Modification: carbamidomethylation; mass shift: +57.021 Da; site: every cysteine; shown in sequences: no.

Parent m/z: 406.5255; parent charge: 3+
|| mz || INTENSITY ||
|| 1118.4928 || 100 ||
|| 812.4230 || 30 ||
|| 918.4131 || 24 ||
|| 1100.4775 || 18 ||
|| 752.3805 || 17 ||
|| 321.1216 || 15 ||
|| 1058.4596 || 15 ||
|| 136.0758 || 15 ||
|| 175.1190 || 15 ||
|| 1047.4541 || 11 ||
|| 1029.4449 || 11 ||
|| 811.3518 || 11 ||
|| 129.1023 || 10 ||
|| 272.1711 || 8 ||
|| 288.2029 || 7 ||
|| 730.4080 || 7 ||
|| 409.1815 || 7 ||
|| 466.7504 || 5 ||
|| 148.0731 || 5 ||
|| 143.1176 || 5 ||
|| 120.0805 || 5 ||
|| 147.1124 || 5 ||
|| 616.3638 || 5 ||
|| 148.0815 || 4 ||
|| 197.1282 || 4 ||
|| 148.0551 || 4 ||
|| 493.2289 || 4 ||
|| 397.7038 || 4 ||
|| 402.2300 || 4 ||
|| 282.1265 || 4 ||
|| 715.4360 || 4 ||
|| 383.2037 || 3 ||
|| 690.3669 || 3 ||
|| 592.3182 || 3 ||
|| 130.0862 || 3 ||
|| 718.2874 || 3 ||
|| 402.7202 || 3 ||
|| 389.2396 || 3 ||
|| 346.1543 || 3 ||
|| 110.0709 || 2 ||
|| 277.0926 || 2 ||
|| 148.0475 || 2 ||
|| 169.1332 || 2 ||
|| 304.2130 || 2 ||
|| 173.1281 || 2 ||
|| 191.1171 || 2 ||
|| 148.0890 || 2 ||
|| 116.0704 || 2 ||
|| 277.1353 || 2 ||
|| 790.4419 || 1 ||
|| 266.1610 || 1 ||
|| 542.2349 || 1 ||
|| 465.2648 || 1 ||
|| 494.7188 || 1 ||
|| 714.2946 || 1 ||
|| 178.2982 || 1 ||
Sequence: VAEFFGKEPR + a calcium ion in place of two protons (+37.947 Da) (site open), probability 0.85
Ion assignments: Imm-F (120.0805) | a2 (143.1176) | y1 (175.1190) | y2 (272.1711) | y3-18 (383.2037) | b7^2+ (409.1815) | y8-18 (1029.4449) | y8 (1047.4541) | y9-18 (1100.4775) | y9 (1118.4928)

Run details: The proteins were cleaved with trypsin. Analysis was carried out on Orbitrap Fusion Lumos. Fragment m/z values are singly charged equivalents where a charge could be assigned, and as recorded otherwise.